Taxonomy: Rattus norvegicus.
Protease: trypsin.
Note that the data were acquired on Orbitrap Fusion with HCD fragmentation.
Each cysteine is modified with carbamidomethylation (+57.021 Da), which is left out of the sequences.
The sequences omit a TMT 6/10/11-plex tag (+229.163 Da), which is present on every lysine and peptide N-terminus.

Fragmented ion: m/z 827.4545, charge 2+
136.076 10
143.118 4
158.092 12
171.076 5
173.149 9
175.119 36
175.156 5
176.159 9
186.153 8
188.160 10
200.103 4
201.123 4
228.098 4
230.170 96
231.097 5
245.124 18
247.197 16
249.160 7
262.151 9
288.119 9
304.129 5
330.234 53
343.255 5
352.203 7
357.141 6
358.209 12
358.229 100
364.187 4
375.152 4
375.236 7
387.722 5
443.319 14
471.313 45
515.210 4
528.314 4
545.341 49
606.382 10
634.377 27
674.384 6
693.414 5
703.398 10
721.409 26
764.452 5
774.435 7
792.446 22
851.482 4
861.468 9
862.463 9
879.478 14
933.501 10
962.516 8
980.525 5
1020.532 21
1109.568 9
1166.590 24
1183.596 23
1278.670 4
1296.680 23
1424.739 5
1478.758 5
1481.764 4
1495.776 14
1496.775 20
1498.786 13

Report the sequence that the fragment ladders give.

The precursor m/z of 827.4545 at charge 2+ translates to a neutral mass of 1652.894 Da.

y ions: C-terminus first, starting mass water plus a proton (19.018):
y1 175.119: +156.101 = R
y2 262.151: +87.032 = S
y3 375.236: +113.085 = L/I
y5 545.341: +170.105 = a gap that fits A + V, or G + L/I (order open)
y6 674.384: +129.043 = E
y8 862.463: +188.079 = a gap that fits G + M, or S + T (order open)
y9 933.501: +71.038 = A
y10 1020.532: +87.031 = S
y11 1183.596: +163.064 = Y
y12 1296.680: +113.084 = L/I
Last y ion to MH+: 357.22 = Q with the terminal +229.16

The b-ion series, read from the N-terminus, with a start of 1.007 (one proton):
b1 358.229: +357.222 = Q with the terminal +229.16
b2 471.313: +113.084 = L/I
b3 634.377: +163.064 = Y
b4 721.409: +87.032 = S
b5 792.446: +71.037 = A
b6 879.478: +87.032 = S
b7 980.525: +101.047 = T
b8 1109.568: +129.043 = E
b9 1166.590: +57.022 = G

Joining the ladders at b 1166.590 and y 375.236: 113.08 = L/I

The peptide matched here is QLYSASTEGLLSR; its mass is calculated as 1652.894 Da. Telling L from I takes more than these masses.

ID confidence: 99%
Annotated peaks:
ion	m/z
y1	175.119
y2	262.151
y3	375.236
y5	545.341
y6	674.384
y8	862.463
y9	933.501
y10	1020.532
y11	1183.596
y12	1296.680
b1	358.229
b2	471.313
b3	634.377
b4	721.409
b5	792.446
b6	879.478
b7	980.525
b8	1109.568
b9	1166.590
y1-NH3	158.092
y2-NH3	245.124
y3-NH3	358.209
y5-NH3	528.314
y12-H2O	1278.670
b4-H2O	703.398
b5-H2O	774.435
b6-H2O	861.468
b7-H2O	962.516
a1	330.234
a2	443.319
a3	606.382
a4	693.414
a5	764.452
a6	851.482
internal LS	201.123
internal TE	231.097
internal TEG	288.119
internal LYS	364.187
internal STEG	375.152
imm. Y	136.076
whole tag	230.170